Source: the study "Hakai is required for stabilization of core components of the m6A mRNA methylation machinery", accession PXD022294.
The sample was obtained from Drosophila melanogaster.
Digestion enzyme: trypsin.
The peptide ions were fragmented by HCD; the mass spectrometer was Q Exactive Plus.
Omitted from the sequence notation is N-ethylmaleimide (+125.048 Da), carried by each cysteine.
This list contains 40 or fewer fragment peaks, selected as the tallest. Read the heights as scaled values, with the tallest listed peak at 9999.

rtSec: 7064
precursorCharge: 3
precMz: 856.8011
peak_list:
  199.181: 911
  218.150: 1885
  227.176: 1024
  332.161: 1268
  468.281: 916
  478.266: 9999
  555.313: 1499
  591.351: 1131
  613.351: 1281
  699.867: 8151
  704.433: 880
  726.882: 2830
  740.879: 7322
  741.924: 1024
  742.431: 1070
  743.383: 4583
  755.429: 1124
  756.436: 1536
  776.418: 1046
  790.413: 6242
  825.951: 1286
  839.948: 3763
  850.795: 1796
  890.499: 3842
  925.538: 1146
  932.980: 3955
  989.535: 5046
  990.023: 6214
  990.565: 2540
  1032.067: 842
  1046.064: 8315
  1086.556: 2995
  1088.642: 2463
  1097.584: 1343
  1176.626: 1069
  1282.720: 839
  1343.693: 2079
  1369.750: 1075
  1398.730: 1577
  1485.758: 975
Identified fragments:
- 218.150: y2
- 478.266: y4
- 591.351: y5
- 704.433: y6
- 890.499: y8
- 1088.642: y10
- 613.351: y11++
- 1282.720: y12
- 1369.750: y13
- 741.924: y14++
- 756.436: b8
- 1086.556: b12
- 1343.693: b15
- 740.879: b16++
- 790.413: b17++
- 839.948: b18++
- 932.980: b20++
- 1046.064: b22++
- 850.795: precursor-H2O+++
- 199.181: internal LL-CO
- 227.176: internal LL
- 332.161: internal PYA
- 742.431: y14++ isotope
Top candidate: RAASTVGLGGTDLSGHVVGELLPYAK (90%)
Modifications: none
Elemental formula: C113H186N32O36
Calculated monoisotopic mass: 2567.3708 Da
Cleavages seen: 12 of 25
Order not shown by the fragments: R1-L8, G9-D12, G19-E20, P23-Y24, A25-K26